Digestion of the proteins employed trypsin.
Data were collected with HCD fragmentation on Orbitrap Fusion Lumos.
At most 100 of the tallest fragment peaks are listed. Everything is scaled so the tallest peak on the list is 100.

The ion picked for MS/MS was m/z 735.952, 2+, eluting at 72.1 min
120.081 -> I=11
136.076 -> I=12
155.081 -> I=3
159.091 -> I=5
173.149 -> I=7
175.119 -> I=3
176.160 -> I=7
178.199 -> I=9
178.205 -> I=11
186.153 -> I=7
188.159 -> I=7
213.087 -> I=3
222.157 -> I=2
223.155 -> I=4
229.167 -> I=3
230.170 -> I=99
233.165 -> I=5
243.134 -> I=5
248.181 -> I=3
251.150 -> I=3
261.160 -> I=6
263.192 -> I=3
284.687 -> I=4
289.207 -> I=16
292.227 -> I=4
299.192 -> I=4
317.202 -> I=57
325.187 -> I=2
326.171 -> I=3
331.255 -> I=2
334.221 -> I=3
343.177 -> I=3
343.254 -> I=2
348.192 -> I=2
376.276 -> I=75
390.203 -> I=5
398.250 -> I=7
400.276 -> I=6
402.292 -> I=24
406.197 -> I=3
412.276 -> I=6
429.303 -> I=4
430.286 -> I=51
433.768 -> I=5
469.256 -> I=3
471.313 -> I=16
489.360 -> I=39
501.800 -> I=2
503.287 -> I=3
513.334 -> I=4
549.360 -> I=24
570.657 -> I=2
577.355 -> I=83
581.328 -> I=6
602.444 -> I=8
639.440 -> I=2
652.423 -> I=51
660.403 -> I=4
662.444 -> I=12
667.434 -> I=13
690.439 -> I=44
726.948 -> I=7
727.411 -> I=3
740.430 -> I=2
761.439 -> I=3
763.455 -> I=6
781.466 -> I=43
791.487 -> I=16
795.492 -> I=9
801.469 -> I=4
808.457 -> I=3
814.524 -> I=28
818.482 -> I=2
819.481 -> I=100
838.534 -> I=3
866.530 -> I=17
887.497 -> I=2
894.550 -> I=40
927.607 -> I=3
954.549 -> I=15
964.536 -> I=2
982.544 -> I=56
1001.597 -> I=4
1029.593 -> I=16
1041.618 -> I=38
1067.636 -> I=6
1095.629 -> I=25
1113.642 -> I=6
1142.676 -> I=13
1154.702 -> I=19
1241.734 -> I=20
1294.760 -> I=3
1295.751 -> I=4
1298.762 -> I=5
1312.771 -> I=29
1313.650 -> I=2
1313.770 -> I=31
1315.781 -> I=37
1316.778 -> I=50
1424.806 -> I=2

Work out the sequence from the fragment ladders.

The precursor at m/z 735.952, charge 2+, has a neutral mass of 1469.889 Da.

y ions, from the C-terminus, starting at water plus a proton (19.018):
y1 376.276: +357.258 = K(+229.16)
y2 489.360: +113.084 = L/I
y3 652.423: +163.063 = Y
y4 781.466: +129.043 = E
y5 894.550: +113.084 = L/I
y6 1041.618: +147.068 = F
y7 1154.702: +113.084 = L/I
Whole peptide (MH+) minus the last y ion: 316.19 = S with the terminal +229.16

b series, N-terminal residue first, counted from a proton (1.007):
b1 317.202: +316.195 = S with the terminal +229.16
b2 430.286: +113.084 = L/I
b3 577.355: +147.069 = F
b4 690.439: +113.084 = L/I
b5 819.481: +129.042 = E
b6 982.544: +163.063 = Y
b7 1095.629: +113.085 = L/I
The whole peptide (MH+ - H2O) lies 357.26 above the last b ion, matching K(+229.16)

The assignment is (+229.16)-SLFLEYLK(+229.16), and calculation gives its mass as 1469.890 Da. The ladders do not distinguish L from I.

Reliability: secure, 99%
Assigned peaks:
376.276,y1
489.360,y2
652.423,y3
781.466,y4
894.550,y5
1041.618,y6
1154.702,y7
317.202,b1
430.286,b2
577.355,b3
690.439,b4
819.481,b5
982.544,b6
1095.629,b7
763.455,y4-H2O
412.276,b2-H2O
801.469,b5-H2O
964.536,b6-H2O
289.207,a1
402.292,a2
549.360,a3
662.444,a4
791.487,a5
954.549,a6
1067.636,a7
726.948,parent-H2O++
233.165,LF-CO internal
243.134,LE internal
261.160,LF internal
390.203,FLE internal
406.197,LEY internal
503.287,LFLE internal
120.081,F immonium
136.076,Y immonium
230.170,intact tag